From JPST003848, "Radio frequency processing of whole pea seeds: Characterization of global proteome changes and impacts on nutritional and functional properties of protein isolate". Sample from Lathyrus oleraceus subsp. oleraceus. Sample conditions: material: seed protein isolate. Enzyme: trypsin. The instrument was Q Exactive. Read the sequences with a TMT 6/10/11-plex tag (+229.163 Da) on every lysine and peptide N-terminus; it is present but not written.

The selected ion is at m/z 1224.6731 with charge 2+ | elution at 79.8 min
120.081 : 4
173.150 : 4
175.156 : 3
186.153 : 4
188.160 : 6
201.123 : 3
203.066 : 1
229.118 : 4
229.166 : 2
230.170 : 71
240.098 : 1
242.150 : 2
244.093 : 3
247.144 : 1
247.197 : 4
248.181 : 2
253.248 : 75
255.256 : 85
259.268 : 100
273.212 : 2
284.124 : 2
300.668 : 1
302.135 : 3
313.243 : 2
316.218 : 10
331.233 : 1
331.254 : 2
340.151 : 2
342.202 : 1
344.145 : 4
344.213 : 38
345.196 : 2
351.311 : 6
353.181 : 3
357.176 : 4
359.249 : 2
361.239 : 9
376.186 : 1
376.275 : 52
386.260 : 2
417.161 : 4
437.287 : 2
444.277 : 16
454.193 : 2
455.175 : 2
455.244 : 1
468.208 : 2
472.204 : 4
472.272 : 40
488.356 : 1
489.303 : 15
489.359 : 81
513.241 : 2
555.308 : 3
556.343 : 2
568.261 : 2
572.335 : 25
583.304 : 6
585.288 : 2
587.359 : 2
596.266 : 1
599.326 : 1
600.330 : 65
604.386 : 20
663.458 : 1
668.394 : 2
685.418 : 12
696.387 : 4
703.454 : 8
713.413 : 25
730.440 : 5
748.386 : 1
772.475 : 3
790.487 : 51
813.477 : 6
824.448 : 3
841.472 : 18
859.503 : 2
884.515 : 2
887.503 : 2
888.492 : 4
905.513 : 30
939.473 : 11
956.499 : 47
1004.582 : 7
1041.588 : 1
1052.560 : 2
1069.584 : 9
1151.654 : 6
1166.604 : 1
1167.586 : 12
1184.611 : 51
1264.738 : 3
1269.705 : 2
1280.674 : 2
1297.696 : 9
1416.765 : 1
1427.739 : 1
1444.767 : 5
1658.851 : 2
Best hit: NQQLQDLDLFVN(deam)SVDLK (0.50) or NQQLQDLDIFVN(deam)SVDIK (0.50)
Mass alone cannot separate the I and L versions.
Matched peaks, assuming the first:
mz,ion
376.28,y1
489.36,y2
604.39,y3
703.45,y4
790.49,y5
905.51,y6
1004.58,y7
1151.65,y8
1264.74,y9
344.21,b1
472.27,b2
600.33,b3
713.41,b4
841.47,b5
956.50,b6
1069.58,b7
1184.61,b8
1297.70,b9
1444.77,b10
1658.85,b12
359.25,y1-17
587.36,y3-17
772.48,y5-18
887.50,y6-18
888.49,y6-17
455.24,b2-17
583.30,b3-17
696.39,b4-17
824.45,b5-17
939.47,b6-17
1052.56,b7-17
1166.60,b8-18
1167.59,b8-17
1280.67,b9-17
1427.74,b10-17
316.22,a1
444.28,a2
572.34,a3
685.42,a4
813.48,a5
1041.59,a7
1269.71,a9
1416.77,a10
201.12,internal DL-28
203.07,internal N(deam)S
229.12,internal DL
242.15,internal QL
244.09,internal QD
247.14,internal FV
284.12,internal VN(deam)S-18
302.14,internal VN(deam)S
342.20,internal LDL
344.15,internal DLD
357.18,internal LQD
376.19,internal DLF
417.16,internal N(deam)SVD
472.20,internal QDLD
120.08,imm(F)
230.17,whole tag